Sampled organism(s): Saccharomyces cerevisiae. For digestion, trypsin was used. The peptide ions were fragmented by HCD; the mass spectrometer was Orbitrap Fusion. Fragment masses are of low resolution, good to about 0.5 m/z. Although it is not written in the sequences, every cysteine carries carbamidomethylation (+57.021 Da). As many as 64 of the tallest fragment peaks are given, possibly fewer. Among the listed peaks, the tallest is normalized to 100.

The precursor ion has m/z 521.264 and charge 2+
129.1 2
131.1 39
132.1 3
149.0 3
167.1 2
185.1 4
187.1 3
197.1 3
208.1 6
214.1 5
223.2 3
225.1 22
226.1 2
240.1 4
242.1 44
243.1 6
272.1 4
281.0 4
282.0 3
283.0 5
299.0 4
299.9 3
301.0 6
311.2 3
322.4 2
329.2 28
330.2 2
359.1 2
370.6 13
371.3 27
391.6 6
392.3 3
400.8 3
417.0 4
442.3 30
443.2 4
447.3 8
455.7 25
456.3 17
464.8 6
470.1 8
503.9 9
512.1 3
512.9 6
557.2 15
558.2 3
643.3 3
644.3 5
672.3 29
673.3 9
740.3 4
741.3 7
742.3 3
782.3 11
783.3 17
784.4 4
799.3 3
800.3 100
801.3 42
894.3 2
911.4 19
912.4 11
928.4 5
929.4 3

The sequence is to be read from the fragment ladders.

The precursor sits at m/z 521.264 with charge 2+, so the neutral mass is 1040.513 Da.

The y-ion series, read from the C-terminus, with a start of 19.018 (water plus a proton):
y? 185.1: +166.1 = residues not identified by this step
y? 272.1: +87.0 = S
y? 329.2: +57.1 = G
y? 442.3: +113.1 = L/I
y? 557.2: +114.9 = D
y? 672.3: +115.1 = D
y? 800.3: +128.0 = K/Q
y? 928.4: +128.1 = K/Q
Gap between the last y ion and the whole peptide (MH+): 113.1 = L/I

Result: L(K/Q)(K/Q)DDLGS[gap 166.1], incomplete where a mass is shown. Read L as L or I.

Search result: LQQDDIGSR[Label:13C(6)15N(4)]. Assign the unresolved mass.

166.1: R[Label:13C(6)15N(4)], 166.109 by calculation
Its calculated mass is 1040.513 Da, and the precursor gives 1040.513.

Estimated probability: 99%
Labelled peaks: 800.3 [y7]; 242.1 [b2]; 801.3 [y7 13C]; 442.3 [y4]; 672.3 [y6]; 329.2 [y3]; 455.7 [y8-H2O^2]; 225.1 [b2-NH3]; 911.4 [y8-NH3]; 783.3 [y7-NH3]; 557.2 [y5]; 782.3 [y7-H2O]; 912.4 [y8-NH3 13C]; 673.3 [y6 13C]; 214.1 [a2]; 928.4 [y8]; 443.2 [y4 13C]; 784.4 [y7-NH3 13C]; 185.1 [y1]; 272.1 [y2]; 558.2 [y5 13C]; 311.2 [y3-H2O]; 929.4 [y8 13C]; 167.1 [y1-H2O]